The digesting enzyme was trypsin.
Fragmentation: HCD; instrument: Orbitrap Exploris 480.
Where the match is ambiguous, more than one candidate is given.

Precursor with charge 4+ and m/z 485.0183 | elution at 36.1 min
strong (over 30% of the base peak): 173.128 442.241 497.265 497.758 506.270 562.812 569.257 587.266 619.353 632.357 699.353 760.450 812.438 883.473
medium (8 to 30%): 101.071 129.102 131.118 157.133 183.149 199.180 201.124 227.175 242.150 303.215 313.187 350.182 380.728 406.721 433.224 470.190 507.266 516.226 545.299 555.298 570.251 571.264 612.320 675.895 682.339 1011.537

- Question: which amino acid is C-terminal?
  Lysine, written K.

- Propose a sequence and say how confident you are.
  TVEDAAILLQAISGHDRK
Estimated probability: 99%
Close rivals: none close

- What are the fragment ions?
  y10^2 at 562.812; y9-NH3^2 at 497.758; y6 at 699.353; y11^2 at 619.353; a2 at 173.128; y9^2 at 506.270; y8^2 at 442.241; y8 at 883.473; y9-H2O^2 at 497.265; b6 at 587.266; y7 at 812.438; b6-H2O at 569.257; y5 at 612.320; int LQA at 313.187; int LQ at 242.150; y1-H2O at 129.102; int IL-CO at 199.180; y2 at 303.215; b2 at 201.124; b7-H2O at 682.339; y7^2 at 406.721; y6^2 at 350.182; b5 at 516.226; y12^2 at 675.895; y9 at 1011.537; imm. Q at 101.071; int IL at 227.175; y4 at 555.298

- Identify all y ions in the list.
  y2, y4, y5, y6, y7, y8, y9, y10, y11 and y12.

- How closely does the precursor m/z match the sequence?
  Since the calculated m/z is 485.0167, the error works out to +3.2 ppm.

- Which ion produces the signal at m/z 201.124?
  m/z 201.124 = b2; the first 2 residues (TV), charge 1+.